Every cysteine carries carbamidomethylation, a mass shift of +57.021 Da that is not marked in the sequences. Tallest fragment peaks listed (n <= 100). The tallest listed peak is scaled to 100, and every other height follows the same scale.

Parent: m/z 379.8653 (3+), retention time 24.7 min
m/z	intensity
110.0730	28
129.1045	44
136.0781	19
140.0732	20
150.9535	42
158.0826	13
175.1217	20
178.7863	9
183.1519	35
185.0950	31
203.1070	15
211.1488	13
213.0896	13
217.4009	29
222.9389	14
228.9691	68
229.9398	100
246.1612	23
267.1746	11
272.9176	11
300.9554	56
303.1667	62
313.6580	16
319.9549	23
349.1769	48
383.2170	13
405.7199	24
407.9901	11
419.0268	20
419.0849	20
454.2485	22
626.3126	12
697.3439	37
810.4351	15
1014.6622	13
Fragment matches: 175.1217 [y1], 246.1612 [y2], 383.2170 [y3], 313.6580 [y5++], 697.3439 [y6], 349.1769 [y6++], 810.4351 [y7], 405.7199 [y7++], 454.2485 [y8++], 303.1667 [y8+++], 626.3126 [b6], 213.0896 [b2-H2O], 203.1070 [a2], 110.0730 [immonium H]
ID: ETPLANEHAR
Reliability: 0.99
PTMs: none | Precursor mass error: +14.6 ppm | Intensity explained: 37% | Bonds covered: 8 of 9 | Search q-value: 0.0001

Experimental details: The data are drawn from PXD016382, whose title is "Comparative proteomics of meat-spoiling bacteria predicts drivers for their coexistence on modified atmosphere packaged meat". Conditions of this sample: material: bacterial cells; medium: meat simulation medium; time: exponential growth phase. Protein cleavage by trypsin. How were the spectra acquired? On Q Exactive HF-X, using HCD.